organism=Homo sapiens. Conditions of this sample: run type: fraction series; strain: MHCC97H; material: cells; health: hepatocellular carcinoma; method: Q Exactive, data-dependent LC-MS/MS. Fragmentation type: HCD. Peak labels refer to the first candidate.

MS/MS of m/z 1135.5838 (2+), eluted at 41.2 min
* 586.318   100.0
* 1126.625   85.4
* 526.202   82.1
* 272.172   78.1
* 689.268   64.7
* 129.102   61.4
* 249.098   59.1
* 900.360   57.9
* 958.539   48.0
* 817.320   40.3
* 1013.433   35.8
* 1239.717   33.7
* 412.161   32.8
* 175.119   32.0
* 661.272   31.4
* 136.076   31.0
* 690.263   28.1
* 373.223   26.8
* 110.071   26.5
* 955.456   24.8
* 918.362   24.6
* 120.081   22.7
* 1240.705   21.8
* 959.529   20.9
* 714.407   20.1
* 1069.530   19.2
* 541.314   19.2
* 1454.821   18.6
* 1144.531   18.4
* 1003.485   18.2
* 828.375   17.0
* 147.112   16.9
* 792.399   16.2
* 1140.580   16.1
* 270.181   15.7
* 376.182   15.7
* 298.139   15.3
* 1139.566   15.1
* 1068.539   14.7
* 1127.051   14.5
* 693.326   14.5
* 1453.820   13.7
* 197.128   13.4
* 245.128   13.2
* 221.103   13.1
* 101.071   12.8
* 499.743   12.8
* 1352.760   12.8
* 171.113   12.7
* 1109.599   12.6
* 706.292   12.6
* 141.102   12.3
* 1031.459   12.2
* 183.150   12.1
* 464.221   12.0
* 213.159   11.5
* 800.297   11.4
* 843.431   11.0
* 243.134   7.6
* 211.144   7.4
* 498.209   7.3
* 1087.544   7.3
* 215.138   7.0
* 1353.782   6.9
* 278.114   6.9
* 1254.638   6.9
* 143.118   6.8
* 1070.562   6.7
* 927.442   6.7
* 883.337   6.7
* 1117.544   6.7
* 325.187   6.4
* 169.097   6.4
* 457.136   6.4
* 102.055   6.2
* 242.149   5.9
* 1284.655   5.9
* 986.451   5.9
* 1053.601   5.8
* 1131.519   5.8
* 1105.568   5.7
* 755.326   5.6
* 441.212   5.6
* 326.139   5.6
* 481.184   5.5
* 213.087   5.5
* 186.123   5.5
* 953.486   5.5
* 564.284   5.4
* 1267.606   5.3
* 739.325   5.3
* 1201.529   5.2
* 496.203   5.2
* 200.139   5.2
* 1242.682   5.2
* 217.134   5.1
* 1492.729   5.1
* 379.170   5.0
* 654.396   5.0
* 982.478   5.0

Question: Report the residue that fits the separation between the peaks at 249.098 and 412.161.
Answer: The gap comes to 163.063. The residue that fits is tyrosine (Y), residue mass 163.063.

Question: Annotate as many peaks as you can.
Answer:
* 147.112 = y_1
* 376.182 = y_3
* 586.318 = y_5
* 714.407 = y_6
* 958.539 = y_8
* 1126.625 = y_10
* 1239.717 = y_11
* 1453.820 = y_13
* 249.098 = b_2
* 412.161 = b_3
* 526.202 = b_4
* 689.268 = b_5
* 817.320 = b_6
* 918.362 = b_7
* 1031.459 = b_8
* 1144.531 = b_9
* 129.102 = y_1-18
* 1109.599 = y_10-17
* 800.297 = b_6-17
* 900.360 = b_7-18
* 1013.433 = b_8-18
* 221.103 = a_2
* 498.209 = a_4
* 661.272 = a_5
* 1127.051 = precursor-17^2+
* 141.102 = internal PA-28
* 169.097 = internal PA
* 183.150 = internal LP-28
* 197.128 = internal TI-18
* 211.144 = internal LP
* 215.138 = internal TI
* 217.134 = internal PF-28
* 245.128 = internal PF
* 278.114 = internal YN
* 325.187 = internal PLN
* 373.223 = internal PFK
* 541.314 = internal PAPFK
* 101.071 = Imm-Q
* 110.071 = Imm-H
* 120.081 = Imm-F
* 136.076 = Imm-Y
* 1454.821 = y_13 13C

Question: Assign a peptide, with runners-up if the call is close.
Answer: [Gln->pyro-Glu]-QHYNYQTILPAPFKPLNDK
Conf.: secure, 99%

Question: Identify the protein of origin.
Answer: Myocardin-related transcription factor B (MRTFB, Q9ULH7), residues 336 to 354.

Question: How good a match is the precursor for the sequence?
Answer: The error is 0.0 ppm relative to the theoretical m/z of 1135.5839.